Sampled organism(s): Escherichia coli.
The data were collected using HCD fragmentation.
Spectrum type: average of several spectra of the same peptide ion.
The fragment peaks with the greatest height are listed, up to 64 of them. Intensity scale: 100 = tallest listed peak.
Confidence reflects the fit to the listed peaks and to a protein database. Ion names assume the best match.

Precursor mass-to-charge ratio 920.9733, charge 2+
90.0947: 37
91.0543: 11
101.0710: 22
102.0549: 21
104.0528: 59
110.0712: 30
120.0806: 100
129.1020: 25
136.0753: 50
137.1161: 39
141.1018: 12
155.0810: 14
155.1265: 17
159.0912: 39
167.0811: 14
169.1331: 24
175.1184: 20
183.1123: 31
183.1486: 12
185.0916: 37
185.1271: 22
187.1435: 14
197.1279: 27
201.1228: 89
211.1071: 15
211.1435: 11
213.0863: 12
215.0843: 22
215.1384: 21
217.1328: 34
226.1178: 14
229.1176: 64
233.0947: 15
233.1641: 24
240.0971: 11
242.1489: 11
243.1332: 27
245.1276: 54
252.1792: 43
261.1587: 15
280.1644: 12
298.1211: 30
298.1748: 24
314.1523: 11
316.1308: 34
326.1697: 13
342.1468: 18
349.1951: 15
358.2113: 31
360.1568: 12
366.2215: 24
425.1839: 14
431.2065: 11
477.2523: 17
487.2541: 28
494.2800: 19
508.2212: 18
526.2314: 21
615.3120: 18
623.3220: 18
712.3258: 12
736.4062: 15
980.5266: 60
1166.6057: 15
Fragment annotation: 155.1265 [y1] | 252.1792 [y2] | 366.2215 [y3] | 494.2800 [y4] | 623.3220 [y5] | 736.4062 [y6] | 980.5266 [y8] | 1166.6057 [y9] | 229.1176 [b2] | 360.1568 [b3] | 137.1161 [y1-18] | 349.1951 [y3-17] | 477.2523 [y4-17] | 211.1071 [b2-18] | 342.1468 [b3-18] | 102.0549 [a1] | 201.1228 [a2] | 187.1435 [internal-TL-28] | 197.1279 [internal-TL-18] | 215.0843 [internal-MT-18] | 215.1384 [internal-TL] | 217.1328 [internal-PF-28] | 233.0947 [internal-MT] | 233.1641 [internal-FL-28] | 243.1332 [internal-LE] | 245.1276 [internal-PF] | 261.1587 [internal-FL] | 358.2113 [internal-PFL] | 431.2065 [internal-WPF] | 487.2541 [internal-PFLE] | 615.3120 [internal-PFLEQ] | 101.0710 [Imm-Q] | 104.0528 [Imm-M] | 120.0806 [Imm-F] | 159.0912 [Imm-W]
Matches:
#1 EVMTTLWPFLEQNPK[+8.0142] (secure)
Modified residues: a heavy SILAC label on K15
Monoisotopic mass: 1839.9321 Da
Intensity explained: 64%